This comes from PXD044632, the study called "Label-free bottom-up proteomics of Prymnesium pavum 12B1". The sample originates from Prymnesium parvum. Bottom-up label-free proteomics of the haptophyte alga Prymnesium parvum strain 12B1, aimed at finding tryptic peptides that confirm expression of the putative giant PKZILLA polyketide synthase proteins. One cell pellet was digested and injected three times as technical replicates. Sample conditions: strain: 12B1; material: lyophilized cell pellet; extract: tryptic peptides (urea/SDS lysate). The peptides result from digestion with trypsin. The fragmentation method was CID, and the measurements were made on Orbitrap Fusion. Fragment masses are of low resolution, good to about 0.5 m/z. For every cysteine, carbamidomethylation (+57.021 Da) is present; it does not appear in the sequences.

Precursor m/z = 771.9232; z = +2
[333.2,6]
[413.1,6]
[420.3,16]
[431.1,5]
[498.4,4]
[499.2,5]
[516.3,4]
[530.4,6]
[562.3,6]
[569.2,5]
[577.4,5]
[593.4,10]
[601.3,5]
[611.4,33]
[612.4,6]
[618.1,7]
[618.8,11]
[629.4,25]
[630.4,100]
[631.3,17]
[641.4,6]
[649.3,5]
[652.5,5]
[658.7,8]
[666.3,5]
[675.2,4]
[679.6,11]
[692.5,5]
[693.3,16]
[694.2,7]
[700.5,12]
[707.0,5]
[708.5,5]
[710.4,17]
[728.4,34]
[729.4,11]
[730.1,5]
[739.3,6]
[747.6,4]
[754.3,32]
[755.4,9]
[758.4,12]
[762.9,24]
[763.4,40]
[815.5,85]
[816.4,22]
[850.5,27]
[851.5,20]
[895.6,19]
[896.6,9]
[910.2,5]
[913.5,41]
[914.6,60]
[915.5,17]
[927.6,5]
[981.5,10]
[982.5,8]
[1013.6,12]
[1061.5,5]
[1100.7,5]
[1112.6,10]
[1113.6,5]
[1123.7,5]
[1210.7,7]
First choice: LLTDSVVGQPLSSAR, probability 99%
Elemental formula: C66H115N19O23; Precursor mass error: -6.1 ppm; Backbone bonds with an ion: 8 of 14; From protein: Serine/threonine-protein phosphatase 2A activator (AB1Y20_012904, A0AB34ILN6); Position in protein: 29-43; Organism: Prymnesium parvum; Precursor neutral mass: 1541.832 Da; Residues the ladder does not order: L1-D4, P10-L11, S13-R15
Peak annotations: y6 (630.4); y8 (815.5); y9 (914.6); b9 (913.5); b7 (728.4); b6-H2O (611.4); b6 (629.4); precursor-H2O(2+) (762.9); y8 isotope (816.4); b9-H2O (895.6); y6 isotope (631.3); y9 isotope (915.5); b7-H2O (710.4); y4 (420.3); y10 (1013.6); a7 (700.5); y7 (758.4); b7 isotope (729.4); b9-H2O isotope (896.6); b12 (1210.7); y3 (333.2); b5 (530.4); a6 (601.3); y11 (1100.7); b11 (1123.7); y5-NH3 (516.3)